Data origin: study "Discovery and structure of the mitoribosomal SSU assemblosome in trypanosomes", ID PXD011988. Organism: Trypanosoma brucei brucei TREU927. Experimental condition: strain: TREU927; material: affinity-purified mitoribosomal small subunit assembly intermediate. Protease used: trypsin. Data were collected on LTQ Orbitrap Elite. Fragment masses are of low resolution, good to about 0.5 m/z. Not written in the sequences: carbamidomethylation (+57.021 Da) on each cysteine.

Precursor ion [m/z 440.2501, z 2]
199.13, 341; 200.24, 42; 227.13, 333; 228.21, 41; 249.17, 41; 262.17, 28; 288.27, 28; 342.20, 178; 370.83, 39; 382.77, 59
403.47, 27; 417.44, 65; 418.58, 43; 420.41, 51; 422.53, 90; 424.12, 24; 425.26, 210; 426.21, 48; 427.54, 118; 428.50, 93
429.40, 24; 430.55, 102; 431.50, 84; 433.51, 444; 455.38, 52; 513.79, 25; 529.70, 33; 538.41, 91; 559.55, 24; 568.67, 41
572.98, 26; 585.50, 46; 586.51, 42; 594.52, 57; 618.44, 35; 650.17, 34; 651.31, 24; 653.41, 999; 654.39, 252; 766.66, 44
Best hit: ILDIYSR [99%]
Chemical formula: C40H66N10O12
Calculated mass: 878.4862 Da
Error: -0.6 ppm
Protein match: Cytochrome C oxidase subunit IV (PMID:12467979) (trCOIV, Q4GYG7)
Protein positions: 320-326
Protein's organism: Trypanosoma brucei
Order not fixed by the main ion series: S6-R7
Assignments:
a(2)+	199.13
b(2)+	227.13
y(2)+	262.17
b(3)+	342.20
y(3)+	425.26
y(3)+ isotope	426.21
b(4)+	455.38
y(4)+	538.41
b(5)+	618.44
y(5)+	653.41
y(5)+ isotope	654.39